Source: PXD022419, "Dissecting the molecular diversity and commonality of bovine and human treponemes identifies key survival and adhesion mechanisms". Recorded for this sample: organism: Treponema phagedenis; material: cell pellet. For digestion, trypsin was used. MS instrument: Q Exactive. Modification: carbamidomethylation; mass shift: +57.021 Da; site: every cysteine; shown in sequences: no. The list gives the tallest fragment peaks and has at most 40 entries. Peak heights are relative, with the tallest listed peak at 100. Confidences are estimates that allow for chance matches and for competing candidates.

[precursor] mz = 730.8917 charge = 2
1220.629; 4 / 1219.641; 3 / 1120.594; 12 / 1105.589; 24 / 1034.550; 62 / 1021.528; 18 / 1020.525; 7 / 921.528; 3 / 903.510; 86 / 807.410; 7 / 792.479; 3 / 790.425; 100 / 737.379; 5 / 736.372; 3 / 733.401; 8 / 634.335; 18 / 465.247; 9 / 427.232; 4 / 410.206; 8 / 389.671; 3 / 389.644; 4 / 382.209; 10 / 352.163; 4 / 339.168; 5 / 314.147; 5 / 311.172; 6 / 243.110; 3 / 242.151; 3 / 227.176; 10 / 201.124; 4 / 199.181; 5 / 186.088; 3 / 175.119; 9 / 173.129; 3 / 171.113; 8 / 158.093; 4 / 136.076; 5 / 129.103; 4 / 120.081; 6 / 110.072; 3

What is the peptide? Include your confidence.
1) LGANAMLGVSMAVAR (99%)

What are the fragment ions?
y8 (790.425), y9 (903.510), y10 (1034.550), y11 (1105.589), y6 (634.335), y1 (175.119), b2 (171.113), y7 (733.401), b5-NH3 (410.206), int. GANA (314.147), b4-NH3 (339.168), y1-NH3 (158.093), b5 (427.232), int. GAN (243.110), int. AN (186.088), y12 (1219.641), b3 (242.151)

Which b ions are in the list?
b2, b3 and b5.